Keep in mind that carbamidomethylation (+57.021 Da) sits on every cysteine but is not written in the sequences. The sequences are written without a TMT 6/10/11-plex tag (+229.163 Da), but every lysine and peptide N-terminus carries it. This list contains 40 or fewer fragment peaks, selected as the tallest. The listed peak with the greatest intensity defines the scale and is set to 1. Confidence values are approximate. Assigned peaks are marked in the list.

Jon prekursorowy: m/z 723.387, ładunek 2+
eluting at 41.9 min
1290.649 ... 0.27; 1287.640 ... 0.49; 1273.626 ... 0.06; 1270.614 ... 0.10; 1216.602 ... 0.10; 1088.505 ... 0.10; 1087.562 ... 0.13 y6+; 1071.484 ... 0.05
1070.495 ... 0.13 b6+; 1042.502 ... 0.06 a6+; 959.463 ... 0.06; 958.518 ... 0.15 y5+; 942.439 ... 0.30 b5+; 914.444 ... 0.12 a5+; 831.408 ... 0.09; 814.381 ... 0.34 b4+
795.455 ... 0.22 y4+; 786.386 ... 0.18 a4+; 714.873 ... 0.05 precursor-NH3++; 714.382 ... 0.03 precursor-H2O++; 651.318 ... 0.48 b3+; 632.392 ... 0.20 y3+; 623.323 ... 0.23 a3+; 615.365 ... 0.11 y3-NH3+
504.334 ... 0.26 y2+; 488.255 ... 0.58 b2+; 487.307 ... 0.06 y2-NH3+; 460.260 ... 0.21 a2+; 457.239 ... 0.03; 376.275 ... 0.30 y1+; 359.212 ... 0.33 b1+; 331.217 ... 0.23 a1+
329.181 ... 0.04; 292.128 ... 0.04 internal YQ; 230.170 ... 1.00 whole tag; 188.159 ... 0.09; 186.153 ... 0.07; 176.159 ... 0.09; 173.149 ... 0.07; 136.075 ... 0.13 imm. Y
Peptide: EEYYQQK
Certainty: 0.99
Modifications: only the fixed ones; Monoisotopic mass: 1444.7604 Da; Intensity explained: 77%; Backbone bonds with an ion: 6 of 6; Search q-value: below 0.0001; Precursor neutral mass: 1444.759 Da

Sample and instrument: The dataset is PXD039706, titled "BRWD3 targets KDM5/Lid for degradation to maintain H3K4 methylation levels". Organism of origin: Drosophila melanogaster. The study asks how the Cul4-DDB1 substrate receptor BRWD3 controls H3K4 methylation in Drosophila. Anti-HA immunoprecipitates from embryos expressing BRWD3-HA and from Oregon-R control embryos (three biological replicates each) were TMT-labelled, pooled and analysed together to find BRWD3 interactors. Experimental condition: material: embryos; time: 18-24 h after egg laying; extract: anti-HA immunoprecipitation; mixed conditions: BRWD3-HA IP and Oregon-R control IP, 3 replicates each. The proteins underwent trypsin digestion. Precursors were fragmented using HCD; instrument: Orbitrap Fusion.